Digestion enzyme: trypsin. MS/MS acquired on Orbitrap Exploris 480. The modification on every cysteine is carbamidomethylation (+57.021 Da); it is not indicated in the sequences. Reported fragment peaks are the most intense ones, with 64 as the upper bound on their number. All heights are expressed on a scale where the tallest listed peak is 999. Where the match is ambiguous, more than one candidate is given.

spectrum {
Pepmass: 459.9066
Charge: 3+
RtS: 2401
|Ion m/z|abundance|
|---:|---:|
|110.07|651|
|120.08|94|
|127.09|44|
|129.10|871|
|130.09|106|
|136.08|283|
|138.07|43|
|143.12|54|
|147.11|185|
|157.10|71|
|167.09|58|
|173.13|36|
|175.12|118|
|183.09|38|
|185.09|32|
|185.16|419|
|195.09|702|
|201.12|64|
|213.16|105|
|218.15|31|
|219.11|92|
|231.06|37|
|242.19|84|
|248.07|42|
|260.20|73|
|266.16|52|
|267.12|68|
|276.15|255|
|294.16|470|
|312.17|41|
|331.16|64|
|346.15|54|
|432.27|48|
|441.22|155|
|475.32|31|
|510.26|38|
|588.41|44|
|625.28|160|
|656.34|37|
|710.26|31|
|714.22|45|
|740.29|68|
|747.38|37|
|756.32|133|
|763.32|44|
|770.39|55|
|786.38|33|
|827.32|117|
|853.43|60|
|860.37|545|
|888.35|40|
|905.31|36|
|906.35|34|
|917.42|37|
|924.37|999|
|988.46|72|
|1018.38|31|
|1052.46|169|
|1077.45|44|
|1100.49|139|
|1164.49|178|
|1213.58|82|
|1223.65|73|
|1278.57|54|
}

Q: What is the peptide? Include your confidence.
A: IVLKPSSSEM[Oxidation]DR
P(correct): 0.99
Alternative assignments: nothing close

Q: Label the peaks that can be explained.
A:
175.12 y1
185.16 a2
213.16 b2
740.29 y6
763.32 y7-CH4SO
827.32 y7
860.37 y8-CH4SO
924.37 y8
988.46 y9-CH4SO